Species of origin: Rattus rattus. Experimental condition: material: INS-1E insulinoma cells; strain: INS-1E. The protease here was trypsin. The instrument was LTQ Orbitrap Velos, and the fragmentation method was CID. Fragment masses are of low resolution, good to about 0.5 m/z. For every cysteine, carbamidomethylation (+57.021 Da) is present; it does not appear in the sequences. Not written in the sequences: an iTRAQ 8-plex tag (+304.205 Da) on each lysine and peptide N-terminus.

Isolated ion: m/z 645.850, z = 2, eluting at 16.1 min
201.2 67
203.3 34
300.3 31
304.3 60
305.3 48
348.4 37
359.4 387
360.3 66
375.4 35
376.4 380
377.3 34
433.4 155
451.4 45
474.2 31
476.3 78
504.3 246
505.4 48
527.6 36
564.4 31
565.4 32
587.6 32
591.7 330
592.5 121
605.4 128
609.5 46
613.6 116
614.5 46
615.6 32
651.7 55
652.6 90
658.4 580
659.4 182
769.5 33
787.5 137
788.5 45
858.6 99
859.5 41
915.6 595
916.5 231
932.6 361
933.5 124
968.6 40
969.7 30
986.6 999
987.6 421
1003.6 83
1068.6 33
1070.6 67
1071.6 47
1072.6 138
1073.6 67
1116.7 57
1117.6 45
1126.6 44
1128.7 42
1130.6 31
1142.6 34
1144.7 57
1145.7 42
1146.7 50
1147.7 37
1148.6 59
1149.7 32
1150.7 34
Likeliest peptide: AGAEPSDAIR
Conf.: 0.99
Matched intensity: 54%
Measured neutral mass: 1289.685 Da
Order not shown by the fragments: P5-D7
Annotation: y9 915.6, y6 658.4, y3 359.4, b1 376.4, b7 932.6, b3 504.3, y9 iso1 916.5, y6 iso1 659.4, b2 433.4, y7 787.5, a4 605.4, b7 iso1 933.5, y8 858.6, b8 1003.6, a3 476.3, y3 iso1 360.3, b9 1116.7, b3 iso1 505.4, b9 iso1 1117.6, y7 iso1 788.5, y8 iso1 859.5, a1 348.4, b1 iso1 377.3, y7-H2O 769.5